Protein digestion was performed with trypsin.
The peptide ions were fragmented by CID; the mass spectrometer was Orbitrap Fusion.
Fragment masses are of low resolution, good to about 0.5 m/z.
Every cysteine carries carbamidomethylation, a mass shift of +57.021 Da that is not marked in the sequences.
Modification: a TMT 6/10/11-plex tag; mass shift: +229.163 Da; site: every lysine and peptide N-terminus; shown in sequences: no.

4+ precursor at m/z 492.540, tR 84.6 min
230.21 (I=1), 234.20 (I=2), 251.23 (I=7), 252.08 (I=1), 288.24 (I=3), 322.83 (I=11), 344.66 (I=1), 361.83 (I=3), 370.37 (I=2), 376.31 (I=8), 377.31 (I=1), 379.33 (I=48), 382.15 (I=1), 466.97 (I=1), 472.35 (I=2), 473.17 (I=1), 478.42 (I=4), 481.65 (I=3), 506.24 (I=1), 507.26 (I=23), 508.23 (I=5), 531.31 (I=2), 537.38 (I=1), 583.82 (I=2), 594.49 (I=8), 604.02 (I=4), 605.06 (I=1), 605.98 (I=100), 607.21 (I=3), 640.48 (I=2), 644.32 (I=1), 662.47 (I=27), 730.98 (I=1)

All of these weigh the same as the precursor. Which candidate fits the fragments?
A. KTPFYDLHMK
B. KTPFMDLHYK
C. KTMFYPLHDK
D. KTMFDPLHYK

Result: A, KTPFYDLHMK. Count of matched b and y ions: 12 for A, 5 for B, 4 for C and 4 for D.

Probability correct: 99%
Ion assignments:
376.31	y(1)
507.26	y(2)
322.83	y(3)(2+)
379.33	y(4)(2+)
605.98	b(6)(2+)
662.47	b(7)(2+)
377.31	y(1) M+1
508.23	y(2) M+1